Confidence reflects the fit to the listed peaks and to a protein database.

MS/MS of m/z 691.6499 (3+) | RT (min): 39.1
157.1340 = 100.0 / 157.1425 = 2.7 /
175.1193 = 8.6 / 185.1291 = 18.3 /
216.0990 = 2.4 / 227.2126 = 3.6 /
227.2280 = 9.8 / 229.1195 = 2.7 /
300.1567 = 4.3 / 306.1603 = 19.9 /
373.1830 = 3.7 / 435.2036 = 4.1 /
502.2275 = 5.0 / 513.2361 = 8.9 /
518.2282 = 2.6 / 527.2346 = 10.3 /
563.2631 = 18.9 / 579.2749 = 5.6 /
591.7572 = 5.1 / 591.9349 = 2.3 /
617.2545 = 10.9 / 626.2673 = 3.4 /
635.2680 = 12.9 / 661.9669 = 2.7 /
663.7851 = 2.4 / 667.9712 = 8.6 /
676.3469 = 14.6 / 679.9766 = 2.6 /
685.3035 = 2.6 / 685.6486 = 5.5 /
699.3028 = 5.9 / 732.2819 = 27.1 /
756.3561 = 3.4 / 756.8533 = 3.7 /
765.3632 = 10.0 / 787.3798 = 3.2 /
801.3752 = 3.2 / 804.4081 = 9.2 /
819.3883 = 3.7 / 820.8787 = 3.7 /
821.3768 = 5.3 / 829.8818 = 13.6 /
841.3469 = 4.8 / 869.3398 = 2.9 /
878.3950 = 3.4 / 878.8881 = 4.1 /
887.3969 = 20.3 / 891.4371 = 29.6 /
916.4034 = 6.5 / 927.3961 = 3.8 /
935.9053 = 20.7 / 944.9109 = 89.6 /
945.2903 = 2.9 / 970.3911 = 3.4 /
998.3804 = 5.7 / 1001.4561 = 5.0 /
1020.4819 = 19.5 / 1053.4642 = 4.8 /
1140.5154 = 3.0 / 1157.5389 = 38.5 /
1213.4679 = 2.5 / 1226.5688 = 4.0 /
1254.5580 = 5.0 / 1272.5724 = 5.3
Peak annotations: 175.1193 (y1), 306.1603 (y2), 435.2036 (y3), 563.2631 (y4), 676.3469 (y5), 804.4081 (y6), 891.4371 (y7), 1020.4819 (y8), 1157.5389 (y9), 579.2749 (y9²⁺), 1272.5724 (y10), 765.3632 (y12²⁺), 829.8818 (y13²⁺), 887.3969 (y14²⁺), 591.9349 (y14³⁺), 944.9109 (y15²⁺), 1001.4561 (y16²⁺), 667.9712 (y16³⁺), 185.1291 (b2), 300.1567 (b3), 801.3752 (b7), 916.4034 (b8), 1053.4642 (b9), 527.2346 (b9²⁺), 591.7572 (b10²⁺), 635.2680 (b11²⁺), 699.3028 (b12²⁺), 787.3798 (y6-NH3), 502.2275 (y8-NH3²⁺), 1140.5154 (y9-NH3), 1254.5580 (y10-H2O), 756.3561 (y12-H2O²⁺), 756.8533 (y12-NH3²⁺), 820.8787 (y13-H2O²⁺), 821.3768 (y13-NH3²⁺), 878.3950 (y14-H2O²⁺), 878.8881 (y14-NH3²⁺), 935.9053 (y15-H2O²⁺), 518.2282 (b9-H2O²⁺), 626.2673 (b11-H2O²⁺), 157.1340 (a2), 685.6486 (prec-H2O³⁺), 216.0990 (internal-SQ), 229.1195 (internal-ID), 373.1830 (internal-TRN[+0.9840])
Shortlist:
* AIDDETRN[+0.9840]HESQIQEMR 99%
Mods: deamidation on N8 | Chemical formula: C82H133N27O34S | Monoisotopic mass: 2071.9229 Da | Mass error: +2.4 ppm | Cleavages seen: 15 of 16 | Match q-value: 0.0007 | Observed mass: 2071.928 Da | Residues the ladder does not order: T6-R7

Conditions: This one is from Danio rerio. The proteins underwent trypsin digestion. Fragmentation used: HCD.